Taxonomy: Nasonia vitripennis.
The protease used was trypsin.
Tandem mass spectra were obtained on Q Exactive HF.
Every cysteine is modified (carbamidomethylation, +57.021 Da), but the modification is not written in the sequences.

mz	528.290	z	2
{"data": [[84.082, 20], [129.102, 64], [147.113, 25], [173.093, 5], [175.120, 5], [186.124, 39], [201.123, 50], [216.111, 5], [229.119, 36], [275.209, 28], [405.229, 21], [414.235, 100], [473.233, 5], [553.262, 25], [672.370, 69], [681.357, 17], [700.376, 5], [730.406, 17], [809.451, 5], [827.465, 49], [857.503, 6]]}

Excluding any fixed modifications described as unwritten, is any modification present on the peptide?
No.

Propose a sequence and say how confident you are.
VEPPKDDKK, probability 99%

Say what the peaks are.
ion	m/z
immonium K-NH3	84.082
y1-H2O	129.102
y1	147.113
a2	201.123
b2	229.119
y2	275.209
y7-H2O^2	405.229
y7^2	414.235
internal-PPKDD	553.262
internal-PPKDDK	681.357
y6	730.406
y7-H2O	809.451
y7	827.465

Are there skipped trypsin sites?
Cleavage was missed after K5 and K8, for a total of 2.

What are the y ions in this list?
y1, y2, y6 and y7.

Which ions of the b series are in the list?
b2.